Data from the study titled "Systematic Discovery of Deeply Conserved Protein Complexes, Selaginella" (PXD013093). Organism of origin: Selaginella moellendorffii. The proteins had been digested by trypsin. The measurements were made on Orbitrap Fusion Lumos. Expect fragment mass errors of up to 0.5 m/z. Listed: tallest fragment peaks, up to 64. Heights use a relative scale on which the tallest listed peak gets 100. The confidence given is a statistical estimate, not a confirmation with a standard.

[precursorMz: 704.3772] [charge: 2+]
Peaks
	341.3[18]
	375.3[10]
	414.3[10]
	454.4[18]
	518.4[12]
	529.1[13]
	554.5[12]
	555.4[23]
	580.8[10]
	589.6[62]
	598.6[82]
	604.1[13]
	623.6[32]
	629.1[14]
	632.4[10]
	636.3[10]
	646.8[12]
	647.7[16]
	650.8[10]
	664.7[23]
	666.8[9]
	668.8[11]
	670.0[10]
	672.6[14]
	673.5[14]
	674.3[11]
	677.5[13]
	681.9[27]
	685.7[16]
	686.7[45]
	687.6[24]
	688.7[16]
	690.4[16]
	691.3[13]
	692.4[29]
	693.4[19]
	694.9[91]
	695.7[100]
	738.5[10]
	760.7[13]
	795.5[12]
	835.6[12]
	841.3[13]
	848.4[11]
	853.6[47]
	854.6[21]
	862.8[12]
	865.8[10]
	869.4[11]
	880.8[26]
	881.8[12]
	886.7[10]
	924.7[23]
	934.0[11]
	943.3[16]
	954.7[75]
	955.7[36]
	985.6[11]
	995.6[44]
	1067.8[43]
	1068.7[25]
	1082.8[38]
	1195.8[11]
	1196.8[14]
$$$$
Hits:
1) LVQLTDDTFSLR - 99%
Mass error: -0.5 ppm | Observed mass: 1406.740 Da
Peak identities:
ion	m/z
precursor-H2O²⁺	695.7
y10²⁺	598.6
y8	954.7
y7	853.6
y9	1067.8
y8 13C	955.7
y5	623.6
y9 13C	1068.7
b5	555.4
y7 13C	854.6
b4	454.4
b3	341.3
y10	1195.8
y3	375.3
y6	738.5
b8	886.7